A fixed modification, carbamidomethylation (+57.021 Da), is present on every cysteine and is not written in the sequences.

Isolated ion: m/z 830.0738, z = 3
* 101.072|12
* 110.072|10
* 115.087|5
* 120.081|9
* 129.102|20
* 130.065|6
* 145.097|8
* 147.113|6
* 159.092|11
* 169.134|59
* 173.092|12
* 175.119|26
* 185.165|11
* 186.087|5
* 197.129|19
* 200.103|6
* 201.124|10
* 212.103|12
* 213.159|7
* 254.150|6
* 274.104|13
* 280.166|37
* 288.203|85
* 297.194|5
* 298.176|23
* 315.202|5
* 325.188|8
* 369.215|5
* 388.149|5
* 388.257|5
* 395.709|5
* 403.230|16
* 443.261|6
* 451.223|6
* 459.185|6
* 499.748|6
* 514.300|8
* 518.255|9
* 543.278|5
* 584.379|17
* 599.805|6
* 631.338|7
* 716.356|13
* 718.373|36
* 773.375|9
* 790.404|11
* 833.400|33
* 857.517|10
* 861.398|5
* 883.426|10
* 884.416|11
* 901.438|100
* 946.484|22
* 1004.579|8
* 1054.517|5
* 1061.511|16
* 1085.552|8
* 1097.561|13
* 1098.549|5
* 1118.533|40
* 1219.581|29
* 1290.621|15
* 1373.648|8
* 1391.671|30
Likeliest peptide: KSVQASDGQPVTATGDLDSLDDIR - high
Molecular formula: C102H170N30O42 | Calculated monoisotopic mass: 2487.2089 Da | Precursor mass error: -3.7 ppm | Intensity explained: 77% | Source protein: Arginine--tRNA ligase (argS, Q7WDQ0)
Assigned peaks: Imm-Q (101.072) | TA-CO internal (145.097) | PV-CO internal (169.134) | TA internal (173.092) | y1 (175.119) | GQ internal (186.087) | PV internal (197.129) | QA internal (200.103) | VT internal (201.124) | ASD internal (274.104) | y2 (288.203) | b3-H2O (297.194) | b3-NH3 (298.176) | b3 (315.202) | QPV internal (325.188) | PVTA internal (369.215) | SDGQ internal (388.149) | y3 (403.230) | b4 (443.261) | b9++ (451.223) | b10++ (499.748) | b5 (514.300) | y4 (518.255) | b12++ (599.805) | y5 (631.338) | b7 (716.356) | y6 (718.373) | b8 (773.375) | y7 (833.400) | b9-H2O (883.426) | b9-NH3 (884.416) | b9 (901.438) | y8 (946.484) | y9 (1061.511) | b11 (1097.561) | y10 (1118.533) | y11 (1219.581) | y12 (1290.621) | y13-H2O (1373.648) | y13 (1391.671)
Another precursor seems to contribute: IVAHAQHAQEPNWFTTAPVGALK/3 at m/z 829.44, with y1 (147.113) | b2 (213.159) | y4 (388.257) | y6 (584.379) | y10 (1004.579) | b10 (1085.552)

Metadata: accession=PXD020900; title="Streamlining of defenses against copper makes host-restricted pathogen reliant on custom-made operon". Sample species: Bordetella bronchiseptica. French press lysis; ultracentrifugation into soluble and insoluble fractions; short SDS-PAGE stacking, one gel slice per sample, in-gel trypsin digestion; nanoLC C18 500 mm, 170 min gradient; Q Exactive HCD top-15 DDA. Sample conditions: material: cells; medium: Stainer-Scholte medium. The digestion used trypsin. The instrument in this experiment was Q Exactive.